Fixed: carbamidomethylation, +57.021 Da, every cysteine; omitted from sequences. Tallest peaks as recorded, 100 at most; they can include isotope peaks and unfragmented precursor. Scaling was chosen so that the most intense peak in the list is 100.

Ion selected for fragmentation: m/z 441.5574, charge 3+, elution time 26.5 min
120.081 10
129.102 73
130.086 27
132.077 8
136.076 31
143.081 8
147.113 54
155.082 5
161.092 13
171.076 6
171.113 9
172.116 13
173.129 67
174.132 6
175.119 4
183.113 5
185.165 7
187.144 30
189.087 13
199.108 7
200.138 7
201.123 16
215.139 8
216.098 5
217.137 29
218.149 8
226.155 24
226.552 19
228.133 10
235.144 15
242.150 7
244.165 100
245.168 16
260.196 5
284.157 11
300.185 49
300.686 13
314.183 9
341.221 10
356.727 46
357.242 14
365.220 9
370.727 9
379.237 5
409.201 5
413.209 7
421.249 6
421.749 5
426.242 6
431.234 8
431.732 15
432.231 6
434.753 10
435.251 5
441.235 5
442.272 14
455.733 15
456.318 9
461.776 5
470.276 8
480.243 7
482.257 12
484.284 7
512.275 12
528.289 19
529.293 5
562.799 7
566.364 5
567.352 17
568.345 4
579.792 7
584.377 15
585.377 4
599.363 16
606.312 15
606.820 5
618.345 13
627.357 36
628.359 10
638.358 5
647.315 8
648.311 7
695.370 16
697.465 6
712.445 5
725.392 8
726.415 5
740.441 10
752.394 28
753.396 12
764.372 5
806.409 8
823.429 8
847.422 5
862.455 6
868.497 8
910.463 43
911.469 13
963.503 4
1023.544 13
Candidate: SLDGPTPEIHEK
How sure: 0.98
Precursor mass error: -0.8 ppm; From protein: Fe-S oxidoreductase (Ferpe_1198, H9UCP3); Location: 112-123; Taxon: Fervidobacterium pennivorans; Specificity: one end was not made by the enzyme; Residues the ladder does not order: S1-L2, D3-T6, P7-I9, H10-E11
What each peak is:
- y1-H2O, 129.10
- y1-NH3, 130.09
- y1, 147.11
- a2, 173.13
- a2 isotope, 174.13
- b2-H2O, 183.11
- b2, 201.12
- y3, 413.21
- y6, 752.39
- y6 isotope, 753.40
- b9, 910.46
- b9 isotope, 911.47

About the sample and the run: organism=Fervidobacterium pennivorans DSM 9078. Experimental condition: strain: DSM 9078; genome: CP003260. The peptides result from digestion with trypsin. Measurements were performed with Orbitrap Exploris 480 as the instrument.